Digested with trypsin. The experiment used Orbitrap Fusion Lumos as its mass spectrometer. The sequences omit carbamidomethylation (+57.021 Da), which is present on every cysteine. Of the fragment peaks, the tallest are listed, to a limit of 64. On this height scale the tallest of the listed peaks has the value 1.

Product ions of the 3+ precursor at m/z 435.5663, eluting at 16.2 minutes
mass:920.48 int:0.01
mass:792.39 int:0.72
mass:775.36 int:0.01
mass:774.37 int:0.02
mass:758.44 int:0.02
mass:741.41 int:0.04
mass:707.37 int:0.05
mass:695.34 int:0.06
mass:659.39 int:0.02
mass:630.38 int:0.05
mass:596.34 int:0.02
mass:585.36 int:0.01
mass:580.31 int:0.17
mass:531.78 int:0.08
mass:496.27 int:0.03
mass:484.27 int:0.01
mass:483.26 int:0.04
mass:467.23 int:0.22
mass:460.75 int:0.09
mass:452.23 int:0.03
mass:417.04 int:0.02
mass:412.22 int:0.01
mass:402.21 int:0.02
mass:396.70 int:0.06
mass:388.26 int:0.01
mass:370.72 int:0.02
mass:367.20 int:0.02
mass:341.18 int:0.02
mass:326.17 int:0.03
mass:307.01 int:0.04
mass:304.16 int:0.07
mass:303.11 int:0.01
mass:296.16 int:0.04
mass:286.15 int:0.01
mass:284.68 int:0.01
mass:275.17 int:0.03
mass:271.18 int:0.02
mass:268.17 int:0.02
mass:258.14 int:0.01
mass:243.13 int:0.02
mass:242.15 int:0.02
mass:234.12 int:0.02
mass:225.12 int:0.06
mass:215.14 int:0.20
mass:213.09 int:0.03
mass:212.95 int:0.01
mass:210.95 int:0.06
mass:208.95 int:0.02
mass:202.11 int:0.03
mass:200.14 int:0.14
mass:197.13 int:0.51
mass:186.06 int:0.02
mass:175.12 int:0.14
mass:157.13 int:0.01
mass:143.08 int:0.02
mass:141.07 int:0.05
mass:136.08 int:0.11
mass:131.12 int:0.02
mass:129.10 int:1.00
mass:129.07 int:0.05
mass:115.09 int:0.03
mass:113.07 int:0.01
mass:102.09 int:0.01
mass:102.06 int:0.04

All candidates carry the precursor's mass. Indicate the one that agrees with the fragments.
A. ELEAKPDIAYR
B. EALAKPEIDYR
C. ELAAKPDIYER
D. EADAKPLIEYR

Answer: C

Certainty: 0.99
Matched peaks: a(1) = 102.06, AA-28 internal = 115.09, Y immonium = 136.08, AA internal = 143.08, y(1) = 175.12, AK internal = 200.14, PD internal = 213.09, a(2) = 215.14, b(2)-18 = 225.12, y(3)^2 = 234.12, b(2) = 243.13, AAK internal = 271.18, y(2)-18 = 286.15, b(3)-18 = 296.16, y(2) = 304.16, PDI internal = 326.17, KPD internal = 341.18, b(4)-18 = 367.20, y(6)^2 = 396.70, AKPD internal = 412.22, y(7)-17^2 = 452.23, y(7)^2 = 460.75, y(3) = 467.23, y(8)^2 = 496.27, y(9)^2 = 531.78, y(4) = 580.31, y(5) = 695.34, b(7)-18 = 707.37, y(6)-18 = 774.37, y(6)-17 = 775.36, y(6) = 792.39, y(7) = 920.48